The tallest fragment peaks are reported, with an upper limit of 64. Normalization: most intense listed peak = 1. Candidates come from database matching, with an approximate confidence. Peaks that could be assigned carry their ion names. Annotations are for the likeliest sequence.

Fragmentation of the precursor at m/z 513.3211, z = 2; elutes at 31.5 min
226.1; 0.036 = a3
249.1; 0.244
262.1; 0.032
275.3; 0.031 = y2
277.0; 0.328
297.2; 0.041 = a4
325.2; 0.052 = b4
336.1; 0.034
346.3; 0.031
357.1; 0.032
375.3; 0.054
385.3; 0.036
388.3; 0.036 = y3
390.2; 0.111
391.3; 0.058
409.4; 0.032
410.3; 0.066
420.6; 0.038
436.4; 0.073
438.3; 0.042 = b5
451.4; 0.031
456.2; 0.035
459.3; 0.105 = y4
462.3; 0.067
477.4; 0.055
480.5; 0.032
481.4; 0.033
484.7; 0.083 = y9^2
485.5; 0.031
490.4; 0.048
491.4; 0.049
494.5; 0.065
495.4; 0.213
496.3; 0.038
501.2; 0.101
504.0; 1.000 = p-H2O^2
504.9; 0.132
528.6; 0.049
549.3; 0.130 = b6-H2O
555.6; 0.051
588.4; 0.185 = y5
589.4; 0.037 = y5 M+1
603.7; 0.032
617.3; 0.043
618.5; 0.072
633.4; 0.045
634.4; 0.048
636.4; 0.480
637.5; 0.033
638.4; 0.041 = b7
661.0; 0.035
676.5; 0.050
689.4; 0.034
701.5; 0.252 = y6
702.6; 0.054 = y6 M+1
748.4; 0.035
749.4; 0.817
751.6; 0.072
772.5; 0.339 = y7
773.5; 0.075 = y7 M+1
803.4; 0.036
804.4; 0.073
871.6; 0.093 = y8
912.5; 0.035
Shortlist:
  GPVAIEAIKK (confidence 0.99)
Modified residues: none
Precursor error: -0.4 ppm
Observed mass: 1024.628 Da
Residues the ladder does not order: none

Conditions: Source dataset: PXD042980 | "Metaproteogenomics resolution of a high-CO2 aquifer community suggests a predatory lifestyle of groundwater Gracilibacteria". Recorded for this sample: organism: groundwater microbial community; material: filtered groundwater biomass; setting: high-CO2 cold-water geyser groundwater; extract: SDS protein extract, in-gel tryptic digest. Digest: trypsin. MS/MS on LTQ Orbitrap Elite, fragmentation by CID. Fragment masses are of low resolution, good to about 0.5 m/z.